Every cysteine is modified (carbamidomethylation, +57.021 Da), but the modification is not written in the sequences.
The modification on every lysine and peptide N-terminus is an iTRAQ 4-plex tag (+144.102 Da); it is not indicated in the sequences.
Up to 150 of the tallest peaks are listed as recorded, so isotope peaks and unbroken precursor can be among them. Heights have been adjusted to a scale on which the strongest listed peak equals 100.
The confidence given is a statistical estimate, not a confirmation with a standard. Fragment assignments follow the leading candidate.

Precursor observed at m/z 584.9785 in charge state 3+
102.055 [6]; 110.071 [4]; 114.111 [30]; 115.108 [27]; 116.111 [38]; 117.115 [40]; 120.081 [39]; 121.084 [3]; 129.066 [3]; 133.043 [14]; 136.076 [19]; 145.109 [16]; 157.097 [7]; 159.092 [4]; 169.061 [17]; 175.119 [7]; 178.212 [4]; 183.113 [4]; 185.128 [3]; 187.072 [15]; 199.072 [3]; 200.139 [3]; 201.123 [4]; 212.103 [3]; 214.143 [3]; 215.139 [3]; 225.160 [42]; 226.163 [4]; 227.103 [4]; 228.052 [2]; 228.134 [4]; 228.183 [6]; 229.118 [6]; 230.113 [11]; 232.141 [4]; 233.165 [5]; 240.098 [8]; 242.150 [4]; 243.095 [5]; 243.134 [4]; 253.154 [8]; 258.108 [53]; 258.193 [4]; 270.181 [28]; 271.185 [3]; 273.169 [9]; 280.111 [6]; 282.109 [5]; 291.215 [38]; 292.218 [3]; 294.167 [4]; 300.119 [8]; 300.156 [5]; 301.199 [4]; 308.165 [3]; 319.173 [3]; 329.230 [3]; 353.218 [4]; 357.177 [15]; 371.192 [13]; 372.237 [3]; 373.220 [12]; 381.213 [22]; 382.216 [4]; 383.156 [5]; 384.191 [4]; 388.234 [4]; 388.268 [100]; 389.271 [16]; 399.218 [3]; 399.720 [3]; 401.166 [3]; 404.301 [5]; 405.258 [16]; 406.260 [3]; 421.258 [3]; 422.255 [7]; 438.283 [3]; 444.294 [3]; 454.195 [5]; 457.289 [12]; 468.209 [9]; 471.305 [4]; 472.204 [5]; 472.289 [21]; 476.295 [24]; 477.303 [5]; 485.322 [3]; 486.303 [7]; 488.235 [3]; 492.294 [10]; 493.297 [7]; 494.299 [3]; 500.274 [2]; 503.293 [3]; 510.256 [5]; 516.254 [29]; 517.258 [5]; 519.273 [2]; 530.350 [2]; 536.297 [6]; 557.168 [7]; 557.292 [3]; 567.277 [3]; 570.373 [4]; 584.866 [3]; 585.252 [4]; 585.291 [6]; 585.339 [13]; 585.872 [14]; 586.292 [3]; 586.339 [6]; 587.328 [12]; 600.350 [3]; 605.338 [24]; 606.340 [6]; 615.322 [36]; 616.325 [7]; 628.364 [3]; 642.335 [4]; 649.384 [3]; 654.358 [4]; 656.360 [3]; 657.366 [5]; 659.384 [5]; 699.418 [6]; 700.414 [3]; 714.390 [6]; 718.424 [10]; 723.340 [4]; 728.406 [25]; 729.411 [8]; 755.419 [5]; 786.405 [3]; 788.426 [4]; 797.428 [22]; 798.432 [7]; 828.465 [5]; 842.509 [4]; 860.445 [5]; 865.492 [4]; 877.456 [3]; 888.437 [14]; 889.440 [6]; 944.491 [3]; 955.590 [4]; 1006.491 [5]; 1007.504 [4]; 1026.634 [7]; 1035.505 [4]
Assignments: Imm-E at 102.055, reporter ion at 114.111, reporter ion at 115.108, reporter ion at 116.111, reporter ion at 117.115, Imm-F at 120.081, Imm-F isotope at 121.084, Imm-C(cam) at 133.043, whole tag at 145.109, b1 at 273.169, y1 at 291.215, y1 isotope at 292.218, y4-H2O++ at 294.167, y2-NH3 at 388.234, y2 at 405.258, y2 isotope at 406.260, y3 at 476.295, y3 isotope at 477.303, b3 at 516.254, b3 isotope at 517.258, y4-H2O at 587.328, y4 at 605.338, y4 isotope at 606.340, b4 at 615.322, b4 isotope at 616.325, a5 at 700.414, y5 at 718.424, b5 at 728.406, b5 isotope at 729.411, a6 at 860.445, y6 at 865.492, b6 at 888.437, b6 isotope at 889.440, a7 at 1007.504, b7 at 1035.505
Best match: QQDVLCFLEANK
How sure: 99%
Molecular formula: C71[13C]6H125N19[15N]2O23S; Share of listed intensity explained: 38%; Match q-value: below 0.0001; Protein match: Adapter Sh3bgrl (Sh3bgrl, Q9JJU8); Location: 20-31; Observed mass: 1751.914 Da; Residues whose order the peaks leave open: Q2-D3

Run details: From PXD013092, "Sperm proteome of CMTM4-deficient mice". The sample was taken from Mus musculus. Peptides were generated by digestion with trypsin. The measurements were made on Q Exactive.